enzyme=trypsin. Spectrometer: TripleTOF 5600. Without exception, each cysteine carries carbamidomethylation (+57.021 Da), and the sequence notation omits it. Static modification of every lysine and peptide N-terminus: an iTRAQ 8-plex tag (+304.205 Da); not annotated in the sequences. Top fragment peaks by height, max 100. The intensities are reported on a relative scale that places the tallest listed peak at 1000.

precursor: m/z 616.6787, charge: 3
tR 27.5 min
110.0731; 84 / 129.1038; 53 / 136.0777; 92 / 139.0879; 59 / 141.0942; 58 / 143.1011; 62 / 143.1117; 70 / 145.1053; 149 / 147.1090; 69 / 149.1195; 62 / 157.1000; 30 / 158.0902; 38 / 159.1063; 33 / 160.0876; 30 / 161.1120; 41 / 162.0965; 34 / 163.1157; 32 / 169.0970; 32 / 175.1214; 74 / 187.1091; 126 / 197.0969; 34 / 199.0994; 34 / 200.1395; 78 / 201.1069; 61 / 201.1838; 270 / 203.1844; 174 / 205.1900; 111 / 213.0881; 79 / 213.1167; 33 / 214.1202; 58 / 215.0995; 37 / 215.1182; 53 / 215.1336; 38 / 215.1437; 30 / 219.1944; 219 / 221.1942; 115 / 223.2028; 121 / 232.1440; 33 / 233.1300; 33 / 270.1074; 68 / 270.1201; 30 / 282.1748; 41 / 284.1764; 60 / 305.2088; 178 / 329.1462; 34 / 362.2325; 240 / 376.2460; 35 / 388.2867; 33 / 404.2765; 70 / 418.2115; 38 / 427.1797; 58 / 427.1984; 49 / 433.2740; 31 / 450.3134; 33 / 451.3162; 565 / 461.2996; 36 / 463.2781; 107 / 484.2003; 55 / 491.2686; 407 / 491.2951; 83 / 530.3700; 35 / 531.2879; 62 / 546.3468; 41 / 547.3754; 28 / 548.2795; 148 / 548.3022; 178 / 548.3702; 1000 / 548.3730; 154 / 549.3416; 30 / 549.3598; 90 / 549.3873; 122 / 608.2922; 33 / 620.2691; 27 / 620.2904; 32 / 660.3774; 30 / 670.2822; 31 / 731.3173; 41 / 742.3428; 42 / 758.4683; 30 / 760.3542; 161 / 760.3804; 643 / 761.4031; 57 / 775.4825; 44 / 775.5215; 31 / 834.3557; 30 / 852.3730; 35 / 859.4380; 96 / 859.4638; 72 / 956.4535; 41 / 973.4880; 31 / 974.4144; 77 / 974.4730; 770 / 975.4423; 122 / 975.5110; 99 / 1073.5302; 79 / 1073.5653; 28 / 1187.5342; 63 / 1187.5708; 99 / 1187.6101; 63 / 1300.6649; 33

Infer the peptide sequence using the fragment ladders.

The 3+ precursor ion, m/z 616.6787, has neutral mass 1847.014 Da.

The y ladder begins at 19.018 (water plus a proton) and is read from the C-terminus:
y1 451.3162: +432.2984 = K(+304.21)
y2 548.3702: +97.0540 = P
y4 775.4825: +227.1123 = a gap that could be L/I + N, or Q + V
Subtract the last y ion from the whole peptide (MH+): 1072.54 = residues left unassigned

b series (read from the N-terminus; start 1.007, a proton):
b1 362.2325: +361.2252 = G with the terminal +304.21
b2 491.2686: +129.0361 = E
b3 548.3022: +57.0336 = G
b5 760.3804: +212.0782 = a gap that could be D + P
b6 859.4380: +99.0576 = V
b7 974.4730: +115.0350 = D
b8 1073.5302: +99.0572 = V
b9 1187.5708: +114.0406 = N
b10 1300.6649: +113.0941 = L/I
End of the b ladder to MH+ - H2O: 529.35 = a gap that could be K(+304.21) + P

These steps get as far as GEG[212.0782]VDVNLPK, leaving the gaps open. Read L as L or I.

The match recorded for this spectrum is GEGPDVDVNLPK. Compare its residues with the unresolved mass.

The gap of 212.0782 is PD, calculated 212.080.
Its calculated mass is 1847.025 Da, and the precursor gives 1847.014.

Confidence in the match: 0.99
Labelled peaks:
213.0881,internal PD
215.0995,internal DV
270.1074,internal GPD
305.2088,intact tag
329.1462,internal DVN
362.2325,b1
427.1797,internal PDVD
451.3162,y1
463.2781,a2
491.2686,b2
548.3022,b3
548.3702,y2
758.4683,y4-17
760.3804,b5
775.4825,y4
859.4380,b6
956.4535,b7-18
974.4730,b7
1073.5302,b8
1187.5708,b9
1300.6649,b10